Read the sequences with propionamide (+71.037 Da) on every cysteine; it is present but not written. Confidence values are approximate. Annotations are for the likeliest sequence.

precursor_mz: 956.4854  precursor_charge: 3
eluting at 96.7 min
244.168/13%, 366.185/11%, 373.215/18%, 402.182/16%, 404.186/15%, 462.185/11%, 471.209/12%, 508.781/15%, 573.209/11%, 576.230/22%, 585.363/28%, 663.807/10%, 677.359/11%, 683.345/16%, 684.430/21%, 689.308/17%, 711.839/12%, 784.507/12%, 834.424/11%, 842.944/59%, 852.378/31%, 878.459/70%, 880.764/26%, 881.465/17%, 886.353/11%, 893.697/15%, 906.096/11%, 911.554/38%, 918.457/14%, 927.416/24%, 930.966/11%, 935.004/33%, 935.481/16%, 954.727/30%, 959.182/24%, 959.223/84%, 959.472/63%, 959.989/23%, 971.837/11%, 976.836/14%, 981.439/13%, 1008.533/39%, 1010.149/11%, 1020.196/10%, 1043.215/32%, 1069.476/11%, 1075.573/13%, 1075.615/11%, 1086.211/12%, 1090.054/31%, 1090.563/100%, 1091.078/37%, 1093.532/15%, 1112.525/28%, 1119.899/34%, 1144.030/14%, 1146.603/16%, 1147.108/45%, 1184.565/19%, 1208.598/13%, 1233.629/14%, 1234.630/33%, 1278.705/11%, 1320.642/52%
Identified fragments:
y5: 683.345
y15^2+: 842.944
y16^2+ +A: 878.459
y17^2+ +I: 935.004
y18^2+ +F: 1008.533
y19^2+ +Y: 1090.054
y20^2+ +L: 1146.603
y21^2+ +C: 1233.629
y22^2+ +C: 1320.642
b3 +VQC: 402.182
b4 +C: 576.230
b5 +L: 689.308
b6 +Y: 852.378
b8 +FI: 1112.525
y15-NH3^2+: 834.424
b7-H2O: 981.439
internal CCL: 462.185
Leading candidate: VQCCLYFIAPSGHGLKPLDIEFM(+15.99)K
Est. probability: 90%
Mods: oxidation on M23 | Mass error: +4.3 ppm | Share of listed intensity explained: 31% | Protein: Septin-7 (SEPTIN7, Q16181) | Species: Homo sapiens

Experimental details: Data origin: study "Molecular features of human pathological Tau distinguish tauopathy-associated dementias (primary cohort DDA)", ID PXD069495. The sample is from Homo sapiens. Conditions of this sample: material: cerebral cortex; clinical group: chronic traumatic encephalopathy; extract: sarkosyl-insoluble fraction. Proteins were cut into peptides with trypsin. The data come from timsTOF Pro.